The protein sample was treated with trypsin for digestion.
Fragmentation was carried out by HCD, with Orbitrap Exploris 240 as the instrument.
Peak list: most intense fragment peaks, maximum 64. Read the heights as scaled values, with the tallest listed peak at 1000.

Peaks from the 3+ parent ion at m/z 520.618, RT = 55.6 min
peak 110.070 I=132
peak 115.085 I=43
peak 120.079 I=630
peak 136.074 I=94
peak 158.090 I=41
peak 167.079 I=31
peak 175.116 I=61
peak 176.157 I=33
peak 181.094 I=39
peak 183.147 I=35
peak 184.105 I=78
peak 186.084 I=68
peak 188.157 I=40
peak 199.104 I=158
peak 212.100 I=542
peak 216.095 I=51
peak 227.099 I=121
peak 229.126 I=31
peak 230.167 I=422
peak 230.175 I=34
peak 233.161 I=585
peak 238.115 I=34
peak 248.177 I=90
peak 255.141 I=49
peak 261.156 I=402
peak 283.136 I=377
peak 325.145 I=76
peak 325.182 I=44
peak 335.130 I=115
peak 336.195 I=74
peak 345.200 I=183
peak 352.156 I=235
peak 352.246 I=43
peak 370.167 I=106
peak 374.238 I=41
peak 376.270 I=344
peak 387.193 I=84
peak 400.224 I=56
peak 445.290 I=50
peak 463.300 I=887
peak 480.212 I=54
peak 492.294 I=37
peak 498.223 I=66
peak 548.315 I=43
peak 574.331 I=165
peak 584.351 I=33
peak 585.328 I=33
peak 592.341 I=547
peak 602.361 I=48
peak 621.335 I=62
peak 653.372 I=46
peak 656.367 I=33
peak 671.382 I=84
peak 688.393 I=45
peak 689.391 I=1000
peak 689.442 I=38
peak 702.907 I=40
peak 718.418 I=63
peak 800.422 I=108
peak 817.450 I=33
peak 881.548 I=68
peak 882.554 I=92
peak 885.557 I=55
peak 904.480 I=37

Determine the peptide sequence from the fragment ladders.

A neutral mass of 1558.832 Da follows from the precursor at m/z 520.618 with charge 3+.

y fragments, read from the C-terminus, starting with one water and one proton (19.018):
y1 376.270: +357.252 = K(+229.16)
y2 463.300: +87.030 = S
y3 592.341: +129.041 = E
y4 689.391: +97.050 = P
y5 817.450: +128.059 = Q
y6 904.480: +87.030 = S
Last y ion to whole peptide (MH+): 655.36 = an unassigned stretch

Starting from a proton (1.007), the b series reads from the N-terminus:
b2 261.156: +260.149 = a gap that may be F + L/I (this step gives no order)
b3 374.238: +113.082 = L/I
b5 585.328: +211.090 = a gap that may be N + P (this step gives no order)
b6 656.367: +71.039 = A

Partial sequence: <gap 260.149>L<gap 211.090>ASQPESK[TMT6plex]. Leu and Ile weigh the same, so both are written L.

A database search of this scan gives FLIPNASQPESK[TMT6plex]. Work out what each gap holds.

FL weighs 260.152, for the gap of 260.149.
PN weighs 211.096, for the gap of 211.090.
The peptide's calculated mass is 1558.856 Da.

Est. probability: 0.99
Marked peaks: 120.079 (immonium F); 158.090 (int. NA-CO); 184.105 (int. PN-CO); 186.084 (int. NA); 199.104 (int. PE-CO); 212.100 (int. PN); 216.095 (int. SQ); 227.099 (int. PE); 230.167 (tag ion); 233.161 (a2); 261.156 (b2); 283.136 (int. PNA); 325.182 (int. IPN); 336.195 (y4-H2O++); 345.200 (y4++); 370.167 (int. PNAS); 374.238 (b3); 376.270 (y1); 400.224 (y5-H2O++); 445.290 (y2-H2O); 463.300 (y2); 498.223 (int. PNASQ); 574.331 (y3-H2O); 585.328 (b5); 592.341 (y3); 656.367 (b6); 671.382 (y4-H2O); 689.391 (y4); 800.422 (y5-NH3); 817.450 (y5); 904.480 (y6)